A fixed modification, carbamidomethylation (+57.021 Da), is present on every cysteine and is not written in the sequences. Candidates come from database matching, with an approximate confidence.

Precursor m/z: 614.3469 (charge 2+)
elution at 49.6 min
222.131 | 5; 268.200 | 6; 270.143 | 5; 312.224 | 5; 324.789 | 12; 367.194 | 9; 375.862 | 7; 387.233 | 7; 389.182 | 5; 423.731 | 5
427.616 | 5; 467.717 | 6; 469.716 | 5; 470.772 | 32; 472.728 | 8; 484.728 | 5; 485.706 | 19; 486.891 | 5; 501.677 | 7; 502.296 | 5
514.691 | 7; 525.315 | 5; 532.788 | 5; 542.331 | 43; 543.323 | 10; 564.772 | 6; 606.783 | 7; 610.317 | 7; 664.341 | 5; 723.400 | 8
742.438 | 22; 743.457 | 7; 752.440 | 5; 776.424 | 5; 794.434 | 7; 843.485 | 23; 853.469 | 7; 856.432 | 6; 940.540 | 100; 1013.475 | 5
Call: STVPTSLPNLAK
Confidence: 90%
Modifications: none | Formula: C54H94N14O18 | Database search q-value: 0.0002 | Protein: Neurogenic locus notch homolog protein 2 (Notch2, A0A895KW45) | Residues: 2110-2121 | Organism: Bos taurus | Measured neutral mass: 1226.679 Da | Order taken from the database: S1-V3, S6-K12
Identified fragments: 270.143 b3-H2O; 367.194 b4-H2O; 470.772 y9 2+; 610.317 PTSLPN internal; 742.438 y7; 843.485 y8; 940.540 y9

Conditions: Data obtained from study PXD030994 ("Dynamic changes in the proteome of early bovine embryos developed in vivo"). organism=Bos taurus. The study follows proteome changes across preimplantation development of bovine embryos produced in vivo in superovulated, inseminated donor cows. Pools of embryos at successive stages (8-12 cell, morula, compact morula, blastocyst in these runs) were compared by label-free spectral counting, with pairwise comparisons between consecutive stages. Recorded for this sample: strain: Holstein (donor dams); material: pooled embryos; setting: developed in vivo; time: 8-12 cell stage. Proteins were subjected to digestion with trypsin. Spectra were acquired on timsTOF Pro.